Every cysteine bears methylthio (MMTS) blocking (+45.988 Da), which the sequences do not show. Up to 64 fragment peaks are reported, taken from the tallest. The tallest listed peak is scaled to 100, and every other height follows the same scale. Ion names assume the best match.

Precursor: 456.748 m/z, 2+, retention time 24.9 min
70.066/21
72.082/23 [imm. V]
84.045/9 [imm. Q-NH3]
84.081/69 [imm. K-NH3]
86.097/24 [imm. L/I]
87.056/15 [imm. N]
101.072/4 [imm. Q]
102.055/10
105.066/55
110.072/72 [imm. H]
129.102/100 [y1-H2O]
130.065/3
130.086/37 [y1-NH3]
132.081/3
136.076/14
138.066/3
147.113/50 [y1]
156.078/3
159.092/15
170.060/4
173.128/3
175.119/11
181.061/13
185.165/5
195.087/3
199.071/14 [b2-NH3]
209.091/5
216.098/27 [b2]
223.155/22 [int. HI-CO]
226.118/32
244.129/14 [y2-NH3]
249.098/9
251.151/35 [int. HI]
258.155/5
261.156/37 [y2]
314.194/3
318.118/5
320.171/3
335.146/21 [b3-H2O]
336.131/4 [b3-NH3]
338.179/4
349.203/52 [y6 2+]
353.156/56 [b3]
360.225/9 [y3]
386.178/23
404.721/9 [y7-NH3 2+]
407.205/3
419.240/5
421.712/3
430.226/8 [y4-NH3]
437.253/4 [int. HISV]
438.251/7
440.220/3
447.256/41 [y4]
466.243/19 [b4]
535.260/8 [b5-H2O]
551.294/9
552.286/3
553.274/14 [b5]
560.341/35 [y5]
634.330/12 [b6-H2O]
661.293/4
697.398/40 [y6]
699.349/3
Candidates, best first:
* SQHISVNK (firm)
Modified residues: none; Chemical formula: C38H65N13O13; Monoisotopic mass: 911.4825 Da; Backbone bonds with an ion: 6 of 7; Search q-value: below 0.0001; Organism: Saccharomyces cerevisiae

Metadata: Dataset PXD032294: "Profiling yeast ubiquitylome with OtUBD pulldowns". Organism(s): Saccharomyces cerevisiae. The sample: material: whole cell lysate, affinity pulldown eluate; medium: YPD; time: mid-exponential phase. Proteolytic enzyme: trypsin. Analysis was carried out on Q Exactive.